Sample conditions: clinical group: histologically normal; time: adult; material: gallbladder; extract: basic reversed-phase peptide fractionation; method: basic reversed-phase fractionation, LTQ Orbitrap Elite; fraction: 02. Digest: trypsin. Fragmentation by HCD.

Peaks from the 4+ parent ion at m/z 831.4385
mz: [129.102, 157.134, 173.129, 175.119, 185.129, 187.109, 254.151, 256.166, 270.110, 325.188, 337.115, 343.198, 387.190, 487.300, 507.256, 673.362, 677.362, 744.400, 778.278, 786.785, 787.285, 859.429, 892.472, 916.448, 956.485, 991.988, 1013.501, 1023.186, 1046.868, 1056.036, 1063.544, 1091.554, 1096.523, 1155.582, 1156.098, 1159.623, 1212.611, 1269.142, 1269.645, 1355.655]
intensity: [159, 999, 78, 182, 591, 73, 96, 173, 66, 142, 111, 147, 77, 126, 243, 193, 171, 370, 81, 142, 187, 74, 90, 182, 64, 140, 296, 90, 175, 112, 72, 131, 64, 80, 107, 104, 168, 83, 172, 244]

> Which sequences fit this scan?
- ALASIDSKLNQAKGWLRDPSASPGDAGEQAIR [almost certain, 99%]

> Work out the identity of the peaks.
157.134 [a2], 175.119 [y1], 185.129 [b2], 256.166 [b3], 270.110 [internal-PGD], 325.188 [b4-H2O], 343.198 [b4], 387.190 [internal-ASID], 487.300 [y4], 507.256 [y10^2+], 673.362 [y6], 744.400 [y7], 859.429 [y8], 916.448 [y9], 956.485 [y27^3+], 991.988 [y19^2+], 1013.501 [y10], 1023.186 [y29^3+], 1046.868 [y30^3+], 1056.036 [y20^2+], 1091.554 [y21^2+], 1155.582 [y22^2+], 1212.611 [y23^2+], 1269.142 [y24^2+], 1269.645 [y24^2+ 13C], 1355.655 [y14]

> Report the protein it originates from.
Vinculin (VCL, P18206), residues 269 to 300.